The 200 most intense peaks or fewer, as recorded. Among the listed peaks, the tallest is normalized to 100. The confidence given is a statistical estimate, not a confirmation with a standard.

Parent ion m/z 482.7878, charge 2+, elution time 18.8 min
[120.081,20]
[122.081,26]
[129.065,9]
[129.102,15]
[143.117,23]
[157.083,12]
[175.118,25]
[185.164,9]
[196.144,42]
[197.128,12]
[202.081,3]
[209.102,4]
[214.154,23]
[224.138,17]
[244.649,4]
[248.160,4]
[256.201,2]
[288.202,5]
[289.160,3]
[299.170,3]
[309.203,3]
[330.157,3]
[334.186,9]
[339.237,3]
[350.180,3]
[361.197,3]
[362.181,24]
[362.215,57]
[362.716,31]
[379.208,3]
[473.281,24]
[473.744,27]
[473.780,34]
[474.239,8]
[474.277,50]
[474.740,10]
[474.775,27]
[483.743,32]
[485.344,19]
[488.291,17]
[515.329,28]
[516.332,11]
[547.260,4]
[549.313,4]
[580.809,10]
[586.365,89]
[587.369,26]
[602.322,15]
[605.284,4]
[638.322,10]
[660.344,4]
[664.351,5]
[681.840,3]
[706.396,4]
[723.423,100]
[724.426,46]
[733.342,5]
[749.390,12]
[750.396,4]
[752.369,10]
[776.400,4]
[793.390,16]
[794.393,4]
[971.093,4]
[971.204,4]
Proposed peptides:
* QIHANLIR (almost certain, 99%)
PTMs: none | Backbone bonds with an ion: 5 of 7 | Organism: Spironucleus salmonicida | Order not shown by the fragments: Q1-I2, N5-L6
Peak annotations:
175.118	y1
209.102	int HA
214.154	a2
224.138	b2-H2O
288.202	y2
299.170	int ANL
361.197	b3-H2O
362.181	b3-NH3
362.215	y6²⁺
362.716	y6²⁺ isotope
379.208	b3
473.780	parent-H2O²⁺
474.277	parent-NH3²⁺
474.775	parent-NH3²⁺ isotope
515.329	y4
516.332	y4 isotope
547.260	b5-NH3
586.365	y5
587.369	y5 isotope
660.344	b6-NH3
706.396	y6-NH3
723.423	y6
724.426	y6 isotope

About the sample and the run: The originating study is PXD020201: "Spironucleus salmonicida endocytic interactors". Source organism: Spironucleus salmonicida. Sample conditions: extract: native anti-HA co-immunoprecipitation eluate. Proteolysis: trypsin. Measured on Orbitrap Fusion Lumos.